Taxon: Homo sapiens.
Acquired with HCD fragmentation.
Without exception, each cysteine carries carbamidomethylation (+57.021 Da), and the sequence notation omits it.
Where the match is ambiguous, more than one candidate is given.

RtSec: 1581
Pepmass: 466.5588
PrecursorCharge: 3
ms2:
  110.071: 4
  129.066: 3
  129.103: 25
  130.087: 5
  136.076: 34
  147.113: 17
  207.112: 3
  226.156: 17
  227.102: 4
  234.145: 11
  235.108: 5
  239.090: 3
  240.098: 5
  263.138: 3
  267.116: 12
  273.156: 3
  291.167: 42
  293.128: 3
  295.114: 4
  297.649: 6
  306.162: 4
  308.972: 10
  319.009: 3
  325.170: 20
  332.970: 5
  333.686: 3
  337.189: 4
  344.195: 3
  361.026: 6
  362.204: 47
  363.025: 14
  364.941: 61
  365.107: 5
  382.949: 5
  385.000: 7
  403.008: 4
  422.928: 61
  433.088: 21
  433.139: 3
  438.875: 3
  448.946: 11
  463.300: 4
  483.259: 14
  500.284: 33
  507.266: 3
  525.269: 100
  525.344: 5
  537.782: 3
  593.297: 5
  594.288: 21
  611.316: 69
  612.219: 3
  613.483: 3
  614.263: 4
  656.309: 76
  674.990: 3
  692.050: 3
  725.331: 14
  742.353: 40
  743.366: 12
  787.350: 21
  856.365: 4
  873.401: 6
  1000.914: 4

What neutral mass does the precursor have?
In daltons, 1396.655, from (m/z − 1.00728) × 3.

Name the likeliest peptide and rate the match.
KPEQQMMYAGSK
Certainty: 99%

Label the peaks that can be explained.
internal-AG	129.066
y(1)-18	129.103
y(1)-17	130.087
immonium Y	136.076
y(1)	147.113
internal-YA-28	207.112
b(2)	226.156
internal-PE	227.102
y(2)	234.145
internal-YA	235.108
y(5)^2+	263.138
internal-MY-28	267.116
y(3)-18	273.156
y(3)	291.167
internal-MY	295.114
b(5)-17^2+	297.649
b(5)^2+	306.162
b(3)-18	337.189
y(4)-18	344.195
y(4)	362.204
b(4)	483.259
y(5)	525.269
b(5)-17	594.288
b(5)	611.316
internal-PEQQM	614.263
y(6)	656.309
b(6)-17	725.331
b(6)	742.353
y(7)	787.350
b(7)-17	856.365
b(7)	873.401

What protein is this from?
Glia maturation factor beta (GMFB, P60983), residues 97 to 108; the same sequence is also encoded elsewhere (other genes: 1).